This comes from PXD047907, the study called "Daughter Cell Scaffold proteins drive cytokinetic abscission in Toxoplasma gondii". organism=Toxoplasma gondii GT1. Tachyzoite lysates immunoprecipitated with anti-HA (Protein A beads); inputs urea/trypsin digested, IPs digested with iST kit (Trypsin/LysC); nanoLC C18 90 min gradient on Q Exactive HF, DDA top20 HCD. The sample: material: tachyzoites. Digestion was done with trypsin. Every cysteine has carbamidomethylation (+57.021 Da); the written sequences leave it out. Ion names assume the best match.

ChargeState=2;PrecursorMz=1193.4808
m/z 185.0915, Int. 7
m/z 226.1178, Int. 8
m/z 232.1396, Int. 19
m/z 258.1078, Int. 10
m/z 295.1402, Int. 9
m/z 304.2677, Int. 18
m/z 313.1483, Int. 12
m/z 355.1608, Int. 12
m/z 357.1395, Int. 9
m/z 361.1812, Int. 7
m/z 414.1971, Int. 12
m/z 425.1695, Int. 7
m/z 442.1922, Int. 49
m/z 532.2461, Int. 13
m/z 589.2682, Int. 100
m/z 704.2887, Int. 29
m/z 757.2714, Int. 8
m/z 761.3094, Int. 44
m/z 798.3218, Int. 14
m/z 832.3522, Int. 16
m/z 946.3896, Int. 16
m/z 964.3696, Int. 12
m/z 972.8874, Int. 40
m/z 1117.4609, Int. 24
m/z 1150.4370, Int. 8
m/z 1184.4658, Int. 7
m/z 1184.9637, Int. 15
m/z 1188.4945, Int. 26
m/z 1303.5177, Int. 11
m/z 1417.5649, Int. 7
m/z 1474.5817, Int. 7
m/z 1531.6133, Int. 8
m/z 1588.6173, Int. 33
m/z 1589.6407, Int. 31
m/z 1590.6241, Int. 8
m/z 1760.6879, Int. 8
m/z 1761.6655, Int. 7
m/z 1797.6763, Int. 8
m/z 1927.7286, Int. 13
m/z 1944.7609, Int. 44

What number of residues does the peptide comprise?
Residues: 26.

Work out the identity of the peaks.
{"b2": 185.09, "internal-PQ": 226.12, "y2": 232.14, "internal-QE": 258.11, "b3-H2O": 295.14, "b3": 313.15, "internal-PQE": 355.16, "internal-PSGD": 357.14, "y3": 361.18, "a4": 414.20, "b4-NH3": 425.17, "b4": 442.19, "y5": 532.25, "y6": 589.27, "y7": 704.29, "y8": 761.31, "b8": 798.32, "y9": 832.35, "y10": 946.39, "y22-NH3^2+": 964.37, "y22^2+": 972.89, "y12": 1117.46, "precursor-H2O^2+": 1184.47, "precursor-NH3^2+": 1184.96, "y13": 1188.49, "y14": 1303.52, "y15": 1417.56, "y16": 1474.58, "y17": 1531.61, "y18": 1588.62, "y20": 1760.69, "b20": 1797.68, "y22-NH3": 1927.73, "y22": 1944.76}

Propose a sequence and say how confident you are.
* SPQEPSGDGGGNDAGNNAGN[Deamidated]GGNEGR - firm

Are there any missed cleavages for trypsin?
It has none.

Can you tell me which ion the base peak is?
The signal at m/z 589.2682 is annotated y6: the last 6 residues (GGNEGR), charge 1+.

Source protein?
Dense granule protein 6 (GRA6, Q27003), residues 178 to 203 (other genes whose proteins hold it: 2).